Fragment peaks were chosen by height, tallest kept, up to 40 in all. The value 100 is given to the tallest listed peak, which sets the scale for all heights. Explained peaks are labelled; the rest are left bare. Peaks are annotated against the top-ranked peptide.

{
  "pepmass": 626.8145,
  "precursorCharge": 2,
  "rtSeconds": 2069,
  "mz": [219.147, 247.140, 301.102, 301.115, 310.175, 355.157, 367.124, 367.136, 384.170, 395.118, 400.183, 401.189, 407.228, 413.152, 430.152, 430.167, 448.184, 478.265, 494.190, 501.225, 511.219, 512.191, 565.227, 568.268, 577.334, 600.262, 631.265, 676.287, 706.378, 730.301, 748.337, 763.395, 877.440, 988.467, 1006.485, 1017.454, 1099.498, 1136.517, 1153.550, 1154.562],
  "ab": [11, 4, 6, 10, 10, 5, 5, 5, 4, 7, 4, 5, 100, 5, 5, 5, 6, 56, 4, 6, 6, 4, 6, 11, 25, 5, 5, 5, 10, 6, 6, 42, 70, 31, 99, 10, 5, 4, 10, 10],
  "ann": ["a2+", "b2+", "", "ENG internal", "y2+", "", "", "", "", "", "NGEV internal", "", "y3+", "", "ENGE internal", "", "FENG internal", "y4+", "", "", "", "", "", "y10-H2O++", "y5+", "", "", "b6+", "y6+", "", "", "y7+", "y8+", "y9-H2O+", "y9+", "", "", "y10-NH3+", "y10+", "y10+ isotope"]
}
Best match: VFENGEVAPYK
Chance of being right: 99%
Elemental formula: C58H85N13O18 | Calculated mass: 1251.6136 Da | Backbone bonds with an ion: 9 of 10

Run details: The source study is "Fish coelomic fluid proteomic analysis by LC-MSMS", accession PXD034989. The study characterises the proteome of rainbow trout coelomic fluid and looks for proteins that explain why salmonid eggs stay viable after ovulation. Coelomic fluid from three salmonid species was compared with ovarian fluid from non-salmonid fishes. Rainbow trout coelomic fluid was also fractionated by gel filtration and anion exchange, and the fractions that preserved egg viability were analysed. Peptides were generated by digestion with trypsin. MS used: timsTOF Pro.